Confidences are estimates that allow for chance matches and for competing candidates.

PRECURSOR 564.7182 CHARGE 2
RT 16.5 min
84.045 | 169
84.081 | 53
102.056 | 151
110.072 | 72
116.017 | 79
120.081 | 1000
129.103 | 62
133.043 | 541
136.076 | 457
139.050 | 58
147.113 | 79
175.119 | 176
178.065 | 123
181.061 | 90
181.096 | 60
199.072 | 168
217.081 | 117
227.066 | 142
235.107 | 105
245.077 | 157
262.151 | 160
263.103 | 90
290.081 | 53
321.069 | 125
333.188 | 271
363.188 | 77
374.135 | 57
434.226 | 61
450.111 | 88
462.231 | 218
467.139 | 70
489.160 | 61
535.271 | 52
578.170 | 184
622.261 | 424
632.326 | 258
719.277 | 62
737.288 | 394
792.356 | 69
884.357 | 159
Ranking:
1. EDFDC(cam)EASR	99%
Modifications: carbamidomethylation on C5
Chemical formula: C44H65N13O20S
Monoisotopic mass: 1127.4190 Da
Matched intensity: 66%
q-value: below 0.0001
Observed mass: 1127.422 Da
Assigned peaks: immonium E-18 (84.045), a1 (102.056), immonium F (120.081), immonium C(cam) (133.043), y1 (175.119), a2 (217.081), b2-18 (227.066), DF-28 internal (235.107), b2 (245.077), y2 (262.151), DF internal (263.103), C(cam)E internal (290.081), y3 (333.188), b3-18 (374.135), y4 (462.231), b4-18 (489.160), y5 (622.261), y6-18 (719.277), y6 (737.288), y7 (884.357)

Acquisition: Proteins were proteolysed with trypsin. Ion dissociation was performed by HCD.